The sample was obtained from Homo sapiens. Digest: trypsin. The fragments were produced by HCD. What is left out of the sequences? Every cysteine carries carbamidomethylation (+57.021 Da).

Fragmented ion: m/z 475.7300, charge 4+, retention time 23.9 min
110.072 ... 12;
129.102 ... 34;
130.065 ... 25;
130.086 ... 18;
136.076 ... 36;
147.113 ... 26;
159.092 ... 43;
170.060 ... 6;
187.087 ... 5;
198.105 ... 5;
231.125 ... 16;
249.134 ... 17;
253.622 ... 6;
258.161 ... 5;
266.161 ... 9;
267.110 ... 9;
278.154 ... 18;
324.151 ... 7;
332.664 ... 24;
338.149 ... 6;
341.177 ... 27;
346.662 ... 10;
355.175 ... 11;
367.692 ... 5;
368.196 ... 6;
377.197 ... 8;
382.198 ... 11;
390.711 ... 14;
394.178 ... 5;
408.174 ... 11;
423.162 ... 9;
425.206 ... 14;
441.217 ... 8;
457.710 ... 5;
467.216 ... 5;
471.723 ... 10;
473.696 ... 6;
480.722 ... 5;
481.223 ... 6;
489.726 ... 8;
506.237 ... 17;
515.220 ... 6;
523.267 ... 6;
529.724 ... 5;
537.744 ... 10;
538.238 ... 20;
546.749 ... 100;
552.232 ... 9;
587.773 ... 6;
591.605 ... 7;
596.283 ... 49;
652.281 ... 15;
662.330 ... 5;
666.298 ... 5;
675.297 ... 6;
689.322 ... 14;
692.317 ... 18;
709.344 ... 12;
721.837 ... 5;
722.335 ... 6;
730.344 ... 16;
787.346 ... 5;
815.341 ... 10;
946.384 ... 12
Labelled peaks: y1 at 147.113, y2 at 278.154, y3 at 441.217, y5^2+ at 367.692, y6^2+ at 425.206, y7^2+ at 489.726, y8^2+ at 546.749, y9^2+ at 596.283, y10^2+ at 689.322, b2 at 266.161, b3^2+ at 198.105, b4 at 523.267, b5 at 709.344, b5^2+ at 355.175, b11^2+ at 730.344, y1-H2O at 129.102, y1-NH3 at 130.086, y7-H2O^2+ at 480.722, y8-H2O^2+ at 537.744, y8-NH3^2+ at 538.238, y9-NH3^2+ at 587.773, b2-NH3 at 249.134, b3-H2O at 377.197, b4-NH3 at 506.237, b4-NH3^2+ at 253.622, b5-NH3 at 692.317, b5-NH3^2+ at 346.662, b11-NH3^2+ at 721.837, int. HE at 267.110, int. NEDR at 515.220, H immonium at 110.072, Y immonium at 136.076, W immonium at 159.092, y7-H2O^2+ iso1 at 481.223, b11-NH3^2+ iso1 at 722.335
Rank 1: KHEQWVNEDRHYMK [0.99]
Mods: none
Formula: C83H122N26O24S
Calculated mass: 1898.8846 Da
Bonds covered: 11 of 13
Protein match: Mitotic checkpoint serine/threonine-protein kinase BUB1 (BUB1, O43683)
Species: Homo sapiens